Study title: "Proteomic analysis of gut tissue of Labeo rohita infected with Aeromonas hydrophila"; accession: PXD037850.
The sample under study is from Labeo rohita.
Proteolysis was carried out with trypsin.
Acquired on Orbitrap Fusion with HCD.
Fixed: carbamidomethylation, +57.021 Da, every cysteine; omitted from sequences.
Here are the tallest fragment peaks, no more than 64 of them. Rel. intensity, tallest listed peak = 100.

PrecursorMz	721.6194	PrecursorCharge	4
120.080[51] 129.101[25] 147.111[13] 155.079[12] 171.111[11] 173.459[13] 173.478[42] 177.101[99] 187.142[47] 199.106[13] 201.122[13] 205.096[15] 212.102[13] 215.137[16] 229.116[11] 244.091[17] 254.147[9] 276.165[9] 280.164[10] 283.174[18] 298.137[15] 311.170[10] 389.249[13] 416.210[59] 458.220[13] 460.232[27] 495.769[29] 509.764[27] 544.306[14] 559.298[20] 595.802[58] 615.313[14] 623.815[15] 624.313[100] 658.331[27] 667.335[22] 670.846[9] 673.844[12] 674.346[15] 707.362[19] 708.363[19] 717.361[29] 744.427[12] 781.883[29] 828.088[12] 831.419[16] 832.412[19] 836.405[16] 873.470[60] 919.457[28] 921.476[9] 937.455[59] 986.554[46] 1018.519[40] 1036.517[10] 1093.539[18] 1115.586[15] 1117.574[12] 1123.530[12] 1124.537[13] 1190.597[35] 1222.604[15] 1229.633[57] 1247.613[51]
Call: GFPTVLGHEGAGVVESVGPGVTEYKPGDK 0.99
Formula: C129H199N33O42 | Error: +1.2 ppm | Explained intensity: 65% | Bond coverage: 16 of 28 | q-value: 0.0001 | Residues whose order the peaks leave open: G1-F2, P3-G12, P26-D28
What each peak is: 147.111 y1 +K, 416.210 y4 +PGD, 544.306 y5 +K, 707.362 y6 +Y, 836.405 y7 +E, 937.455 y8 +T, 1036.517 y9 +V, 1093.539 y10 +G, 1190.597 y11 +P, 595.802 y11++, 1247.613 y12 +G, 624.313 y12++, 673.844 y13++ +V, 717.361 y14++ +S, 781.883 y15++ +E, 831.419 y16++ +V, 205.096 b2 +GF, 1123.530 b12, 1222.604 b13 +V, 129.101 y1-H2O, 919.457 y8-H2O, 460.232 y8-H2O++, 1018.519 y9-H2O, 509.764 y9-H2O++, 615.313 y12-H2O++, 708.363 y14-H2O++, 177.101 a2, 155.079 internal GP, 171.111 internal LG, 199.106 internal PT, 201.122 internal TV, 212.102 internal GPG, 229.116 internal VE, 254.147 internal VGP, 283.174 internal KPG, 311.170 internal VGPG, 120.080 imm(F), 674.346 y13++ iso1, 1124.537 b12 iso1